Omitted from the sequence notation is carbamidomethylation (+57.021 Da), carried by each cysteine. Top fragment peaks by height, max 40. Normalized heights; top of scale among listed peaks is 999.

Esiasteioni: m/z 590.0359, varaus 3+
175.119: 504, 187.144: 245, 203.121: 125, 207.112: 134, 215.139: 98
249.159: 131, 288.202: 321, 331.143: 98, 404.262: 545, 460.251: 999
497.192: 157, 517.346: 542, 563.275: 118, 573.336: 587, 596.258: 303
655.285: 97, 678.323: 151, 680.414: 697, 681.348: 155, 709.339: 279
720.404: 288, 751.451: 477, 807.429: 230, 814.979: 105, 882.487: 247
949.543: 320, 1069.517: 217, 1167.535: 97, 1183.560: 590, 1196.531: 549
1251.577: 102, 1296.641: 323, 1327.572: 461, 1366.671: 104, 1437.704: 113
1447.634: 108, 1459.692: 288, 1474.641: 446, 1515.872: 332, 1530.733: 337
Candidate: VLQGGKPILEFVAIKR
Certainty: tentative
Observed mass: 1767.086 Da
Ions assigned: y1 (175.119), b7 (680.414)

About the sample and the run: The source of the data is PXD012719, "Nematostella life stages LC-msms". Organism of origin: Nematostella vectensis. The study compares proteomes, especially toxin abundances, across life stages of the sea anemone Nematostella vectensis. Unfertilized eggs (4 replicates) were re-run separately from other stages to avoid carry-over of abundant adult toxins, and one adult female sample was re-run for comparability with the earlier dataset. Digestion enzyme: trypsin. Measured on Q Exactive. Where isotope peaks gave a fragment's charge, it was converted to its singly charged m/z.